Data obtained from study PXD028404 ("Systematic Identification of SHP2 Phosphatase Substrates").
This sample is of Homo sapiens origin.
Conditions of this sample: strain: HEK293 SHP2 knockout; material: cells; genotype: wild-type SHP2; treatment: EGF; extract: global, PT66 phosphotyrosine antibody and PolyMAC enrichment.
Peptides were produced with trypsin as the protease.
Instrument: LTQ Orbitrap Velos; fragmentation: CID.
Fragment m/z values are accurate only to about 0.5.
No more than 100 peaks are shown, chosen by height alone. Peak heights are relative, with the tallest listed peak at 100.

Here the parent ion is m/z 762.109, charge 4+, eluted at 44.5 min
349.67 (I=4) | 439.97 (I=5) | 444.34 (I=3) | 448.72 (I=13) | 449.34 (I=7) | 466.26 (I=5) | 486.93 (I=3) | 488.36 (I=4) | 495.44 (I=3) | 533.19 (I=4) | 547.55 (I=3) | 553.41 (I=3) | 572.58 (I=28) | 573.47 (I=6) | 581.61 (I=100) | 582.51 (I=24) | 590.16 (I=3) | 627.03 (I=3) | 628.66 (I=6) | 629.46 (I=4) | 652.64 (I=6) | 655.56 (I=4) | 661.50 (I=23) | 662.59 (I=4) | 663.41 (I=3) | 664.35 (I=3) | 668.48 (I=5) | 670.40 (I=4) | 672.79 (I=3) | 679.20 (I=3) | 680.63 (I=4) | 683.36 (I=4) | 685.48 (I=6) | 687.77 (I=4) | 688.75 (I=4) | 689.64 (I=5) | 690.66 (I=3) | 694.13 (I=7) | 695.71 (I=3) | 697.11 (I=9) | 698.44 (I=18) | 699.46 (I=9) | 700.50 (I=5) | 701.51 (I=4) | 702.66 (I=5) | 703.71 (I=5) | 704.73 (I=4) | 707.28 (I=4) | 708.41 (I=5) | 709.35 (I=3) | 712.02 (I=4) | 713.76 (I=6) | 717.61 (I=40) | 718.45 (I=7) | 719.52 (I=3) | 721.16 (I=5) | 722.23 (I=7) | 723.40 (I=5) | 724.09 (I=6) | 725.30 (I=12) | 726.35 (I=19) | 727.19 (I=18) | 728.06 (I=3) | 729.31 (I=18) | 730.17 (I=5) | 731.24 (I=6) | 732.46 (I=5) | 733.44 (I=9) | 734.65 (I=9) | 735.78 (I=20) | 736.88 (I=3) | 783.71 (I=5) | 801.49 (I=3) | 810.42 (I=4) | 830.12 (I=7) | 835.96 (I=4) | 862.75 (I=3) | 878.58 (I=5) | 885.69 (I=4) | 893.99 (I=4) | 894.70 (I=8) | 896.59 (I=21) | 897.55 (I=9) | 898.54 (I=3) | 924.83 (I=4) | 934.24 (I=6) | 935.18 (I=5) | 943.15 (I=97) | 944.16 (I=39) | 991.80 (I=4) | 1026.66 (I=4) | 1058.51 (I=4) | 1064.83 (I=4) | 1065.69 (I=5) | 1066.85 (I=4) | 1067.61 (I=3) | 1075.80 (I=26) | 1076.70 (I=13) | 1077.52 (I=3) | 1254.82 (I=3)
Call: SATRPS[+79.9663]PS[+79.9663]PERSSTGPEPPAPTPLLAER
Estimated confidence: low
Could also be: S[+79.9663]ATRPSPS[+79.9663]PERSSTGPEPPAPTPLLAER (very low); SAT[+79.9663]RPSPS[+79.9663]PERSSTGPEPPAPTPLLAER (very low); SATRPSPS[+79.9663]PERS[+79.9663]STGPEPPAPTPLLAER (very low)
The peaks do not settle the modification site.
Observed mass: 3044.407 Da
Peak labels for the first candidate: 488.36: y4 | 698.44: y6 | 896.59: y8 | 448.72: y8++ | 581.61: y11++ | 943.15: b17++ | 661.50: b18+++ | 1075.80: b20++ | 717.61: b20+++ | 893.99: b17-H3PO4++ | 1026.66: b20-H3PO4++ | 699.46: y6 isotope | 897.55: y8 isotope